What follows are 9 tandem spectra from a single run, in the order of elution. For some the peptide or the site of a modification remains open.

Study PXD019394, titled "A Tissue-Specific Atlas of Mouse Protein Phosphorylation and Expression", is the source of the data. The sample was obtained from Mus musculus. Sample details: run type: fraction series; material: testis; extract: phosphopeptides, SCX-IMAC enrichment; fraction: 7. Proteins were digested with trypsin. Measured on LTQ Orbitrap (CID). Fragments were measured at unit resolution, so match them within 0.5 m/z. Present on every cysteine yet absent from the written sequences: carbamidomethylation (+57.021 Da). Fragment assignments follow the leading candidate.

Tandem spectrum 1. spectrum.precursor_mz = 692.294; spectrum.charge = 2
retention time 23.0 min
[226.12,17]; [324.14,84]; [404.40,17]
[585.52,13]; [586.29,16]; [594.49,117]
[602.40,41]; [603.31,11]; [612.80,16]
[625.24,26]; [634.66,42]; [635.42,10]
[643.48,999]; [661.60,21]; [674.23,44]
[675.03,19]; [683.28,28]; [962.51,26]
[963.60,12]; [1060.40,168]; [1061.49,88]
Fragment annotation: no assignments
Proposed sequence: no peptide assigned

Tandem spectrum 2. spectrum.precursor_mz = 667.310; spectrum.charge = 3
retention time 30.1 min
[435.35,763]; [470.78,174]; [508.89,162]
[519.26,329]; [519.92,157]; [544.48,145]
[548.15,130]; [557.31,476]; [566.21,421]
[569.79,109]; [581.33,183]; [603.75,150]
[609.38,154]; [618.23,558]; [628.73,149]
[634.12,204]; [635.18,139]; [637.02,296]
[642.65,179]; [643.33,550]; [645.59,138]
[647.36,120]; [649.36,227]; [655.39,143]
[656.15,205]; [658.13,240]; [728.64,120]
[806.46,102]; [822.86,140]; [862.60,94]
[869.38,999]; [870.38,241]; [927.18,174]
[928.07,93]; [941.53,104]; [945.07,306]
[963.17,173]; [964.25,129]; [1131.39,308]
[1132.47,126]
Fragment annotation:
435.35  y8 2+
470.78  y9 2+
519.26  y10 2+
557.31  b11-H2O 2+
566.21  b11 2+
569.79  y11 2+
609.38  y17 3+
634.12  y12 2+
643.33  y6
822.86  y16 2+
869.38  y8
870.38  y8 13C
963.17  b9
964.25  b9 13C
1131.39  b11
1132.47  b11 13C
Proposed sequence: SST[+79.9663]PSHGQTPAPEPISAQK, probability 40%; alternatively SS[+79.9663]TPSHGQTPAPEPISAQK, probability 25%; alternatively S[+79.9663]STPSHGQTPAPEPISAQK, probability 15%
These differ only in where the modification sits.

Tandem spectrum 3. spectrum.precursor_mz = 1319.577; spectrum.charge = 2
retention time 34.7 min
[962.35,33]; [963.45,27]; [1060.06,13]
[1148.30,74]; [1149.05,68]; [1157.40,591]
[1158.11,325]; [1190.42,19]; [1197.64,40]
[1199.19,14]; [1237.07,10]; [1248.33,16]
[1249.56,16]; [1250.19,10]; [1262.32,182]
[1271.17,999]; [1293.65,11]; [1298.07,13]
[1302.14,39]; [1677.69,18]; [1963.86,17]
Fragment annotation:
962.35  y8
1157.40  y21 2+
Proposed sequence: SGT[+79.9663]PPRPGSVTNMQADECTATPQR, probability 45%; alternatively S[+79.9663]GTPPRPGSVTNMQADECTATPQR, probability 10%
These differ only in where the modification sits.

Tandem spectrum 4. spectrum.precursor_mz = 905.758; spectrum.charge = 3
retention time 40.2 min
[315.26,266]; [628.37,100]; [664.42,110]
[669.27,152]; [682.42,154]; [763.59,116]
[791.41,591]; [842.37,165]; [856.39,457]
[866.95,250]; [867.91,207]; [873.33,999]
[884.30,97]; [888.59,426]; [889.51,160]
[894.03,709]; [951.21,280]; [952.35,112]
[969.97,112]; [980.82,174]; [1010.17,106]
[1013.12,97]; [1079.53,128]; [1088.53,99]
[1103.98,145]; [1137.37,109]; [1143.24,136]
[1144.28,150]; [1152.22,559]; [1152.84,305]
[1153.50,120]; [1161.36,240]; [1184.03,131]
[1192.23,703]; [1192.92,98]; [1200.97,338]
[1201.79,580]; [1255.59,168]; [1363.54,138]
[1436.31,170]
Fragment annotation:
315.26  y3
669.27  y7
682.42  b13-H3PO4 2+
873.33  precursor-H3PO4 3+
951.21  b9
952.35  b9 13C
980.82  y18 2+
1079.53  b10
1103.98  y20-H2O 2+
1152.22  b22-H3PO4 2+
1161.36  y21 2+
1192.23  b22-H2O 2+
1200.97  b22 2+
1363.54  b13-H3PO4
Proposed sequence: KPPAPPS[+79.9663]PVQSQS[+79.9663]PSTNWSPAVPAK, probability 60%; alternatively KPPAPPS[+79.9663]PVQS[+79.9663]QSPSTNWSPAVPAK, probability 10%; alternatively KPPAPPS[+79.9663]PVQSQSPSTNWS[+79.9663]PAVPAK, probability 5%
These differ only in where the modification sits.

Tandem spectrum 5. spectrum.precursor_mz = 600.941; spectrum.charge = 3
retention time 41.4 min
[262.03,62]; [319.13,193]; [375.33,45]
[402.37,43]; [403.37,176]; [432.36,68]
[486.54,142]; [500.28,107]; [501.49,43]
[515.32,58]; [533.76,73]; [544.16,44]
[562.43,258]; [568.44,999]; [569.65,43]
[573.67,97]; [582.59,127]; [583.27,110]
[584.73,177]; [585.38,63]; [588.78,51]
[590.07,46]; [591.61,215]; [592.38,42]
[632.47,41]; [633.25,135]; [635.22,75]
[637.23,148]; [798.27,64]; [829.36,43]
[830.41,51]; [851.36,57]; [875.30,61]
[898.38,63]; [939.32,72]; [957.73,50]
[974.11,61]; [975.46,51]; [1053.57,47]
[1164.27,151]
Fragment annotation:
319.13  y5 2+
403.37  y7 2+
486.54  y8 2+
515.32  b4-NH3
533.76  b10-H3PO4 2+
568.44  precursor-H3PO4 3+
573.67  b10-H2O 2+
583.27  b10 2+
584.73  y10 2+
633.25  b5
635.22  y11 2+
637.23  y5
829.36  b7
898.38  b8-H3PO4
1164.27  b10
Proposed sequence: RIDFTPVS[+79.9663]PAPS[+79.9663]PTR, probability 70%; alternatively RIDFTPVS[+79.9663]PAPSPT[+79.9663]R, probability 20%
These differ only in where the modification sits.

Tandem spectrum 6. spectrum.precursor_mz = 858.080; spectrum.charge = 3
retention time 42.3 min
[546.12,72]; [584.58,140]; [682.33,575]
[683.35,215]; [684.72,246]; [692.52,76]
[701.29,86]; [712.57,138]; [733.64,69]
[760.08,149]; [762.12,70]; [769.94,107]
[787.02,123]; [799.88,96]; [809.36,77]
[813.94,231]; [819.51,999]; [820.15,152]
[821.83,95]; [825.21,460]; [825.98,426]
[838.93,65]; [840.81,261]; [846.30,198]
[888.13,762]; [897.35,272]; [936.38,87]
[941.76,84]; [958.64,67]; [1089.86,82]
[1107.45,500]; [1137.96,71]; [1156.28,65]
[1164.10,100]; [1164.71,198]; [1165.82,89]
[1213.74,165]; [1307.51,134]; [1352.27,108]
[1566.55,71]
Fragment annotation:
584.58  b12-H3PO4 2+
682.33  y6
683.35  y6 13C
733.64  b14 2+
762.12  b15 2+
769.94  b16-H3PO4 2+
825.21  precursor-H3PO4 3+
897.35  b18-H3PO4 2+
936.38  y8
1107.45  y10
1164.10  b22 2+
1164.71  b23-H3PO4 2+
1213.74  b23 2+ or y23-H2O 2+
1307.51  y12
Proposed sequence: KPPPTGNPVS[+79.9663]PLSLGNSS[+79.9663]PPNQVK, probability 80%; alternatively KPPPTGNPVS[+79.9663]PLSLGNS[+79.9663]SPPNQVK, probability 10%
These differ only in where the modification sits.

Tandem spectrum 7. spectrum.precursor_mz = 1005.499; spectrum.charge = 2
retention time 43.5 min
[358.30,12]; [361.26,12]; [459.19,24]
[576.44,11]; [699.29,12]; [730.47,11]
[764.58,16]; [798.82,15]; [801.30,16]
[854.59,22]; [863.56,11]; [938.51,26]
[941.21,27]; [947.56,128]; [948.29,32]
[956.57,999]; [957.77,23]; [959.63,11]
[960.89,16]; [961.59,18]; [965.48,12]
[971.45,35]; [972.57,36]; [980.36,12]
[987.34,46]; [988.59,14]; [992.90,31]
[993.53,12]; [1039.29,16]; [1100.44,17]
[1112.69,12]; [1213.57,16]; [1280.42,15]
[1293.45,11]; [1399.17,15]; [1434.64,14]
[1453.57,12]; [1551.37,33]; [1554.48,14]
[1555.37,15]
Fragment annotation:
459.19  y4
699.29  b7-H3PO4
801.30  y8
941.21  b9-H3PO4
956.57  precursor-H3PO4 2+
971.45  y10
1039.29  b9
1280.42  b12
1453.57  b15-H3PO4
Proposed sequence: VSES[+79.9663]EGKLEGLATAVTPNK, probability 90%; alternatively VS[+79.9663]ESEGKLEGLATAVTPNK, probability 5%
These differ only in where the modification sits.
Bond coverage: 4 of 18 | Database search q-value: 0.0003 | Order not fixed by the main ion series: V1-E9, G10-L11, T13-V15, T16-K19

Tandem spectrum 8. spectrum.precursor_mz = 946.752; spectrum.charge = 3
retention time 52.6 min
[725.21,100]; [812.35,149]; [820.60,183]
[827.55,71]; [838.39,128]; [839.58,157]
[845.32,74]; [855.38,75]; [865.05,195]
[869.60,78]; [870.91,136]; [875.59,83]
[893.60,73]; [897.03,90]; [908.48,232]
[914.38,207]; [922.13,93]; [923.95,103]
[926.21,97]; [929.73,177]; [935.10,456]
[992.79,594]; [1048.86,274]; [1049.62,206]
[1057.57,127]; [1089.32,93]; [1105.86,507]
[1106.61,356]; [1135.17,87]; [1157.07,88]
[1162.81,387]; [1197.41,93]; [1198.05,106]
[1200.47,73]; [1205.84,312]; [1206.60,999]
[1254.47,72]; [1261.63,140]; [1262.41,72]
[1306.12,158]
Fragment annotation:
725.21  y6
812.35  y7
820.60  y13 2+
827.55  a8
838.39  b8-NH3 or y22-H3PO4 3+
845.32  y8-H3PO4
855.38  b8
870.91  y22 3+
914.38  precursor-H3PO4 3+
992.79  y16 2+
1048.86  y17 2+ or b18-H2O 2+
1057.57  b18 2+
1105.86  y18 2+
1157.07  y20-H3PO4 2+
1162.81  y19 2+
1200.47  b21 2+
1205.84  y20 2+
Proposed sequence: LDAQSLNLSQEDFDRYMSGQTS[+79.9663]PR, probability 85%; alternatively LDAQSLNLSQEDFDRYMSGQT[+79.9663]SPR, probability 5%
These differ only in where the modification sits.
Bond coverage: 9 of 23 | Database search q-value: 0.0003 | Order not fixed by the main ion series: L1-D2, A3-Q4, N7-L8, S9-E11, D12-M17, G19-T21, S22-R24

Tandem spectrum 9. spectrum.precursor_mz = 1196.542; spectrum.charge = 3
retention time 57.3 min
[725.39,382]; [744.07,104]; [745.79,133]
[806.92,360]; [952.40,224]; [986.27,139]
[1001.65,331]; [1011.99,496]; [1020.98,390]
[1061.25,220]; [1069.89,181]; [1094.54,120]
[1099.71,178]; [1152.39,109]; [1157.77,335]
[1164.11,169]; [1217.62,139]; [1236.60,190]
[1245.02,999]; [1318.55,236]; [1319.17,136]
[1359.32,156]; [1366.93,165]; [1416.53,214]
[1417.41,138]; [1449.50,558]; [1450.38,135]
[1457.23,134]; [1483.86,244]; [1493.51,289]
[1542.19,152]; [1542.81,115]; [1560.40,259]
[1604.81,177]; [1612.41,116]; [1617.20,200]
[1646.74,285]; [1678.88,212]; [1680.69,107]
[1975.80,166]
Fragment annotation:
725.39  y13 2+
806.92  y14 2+
952.40  b9
1001.65  b10-H3PO4
1020.98  b18-H3PO4 2+
1061.25  b18-H2O 2+
1069.89  b18 2+ or b19-H3PO4 2+
1099.71  b10
1164.11  precursor-H3PO4 3+
1245.02  y21 2+
1318.55  y22 2+
1359.32  y23-H2O 2+
1416.53  y24 2+
1449.50  y13
1450.38  y13 13C
1493.51  b25 2+ or y26 2+
1542.19  y27 2+
1604.81  b14
1617.20  y28-NH3 2+ or y28-H2O 2+
1678.88  b29 2+
1975.80  b17
Proposed sequence: HLSS[+79.9663]PPGPVFPFNFQNEYPCSTQCLQSGVGR, probability 70%; alternatively HLS[+79.9663]SPPGPVFPFNFQNEYPCSTQCLQSGVGR, probability 20%
These differ only in where the modification sits.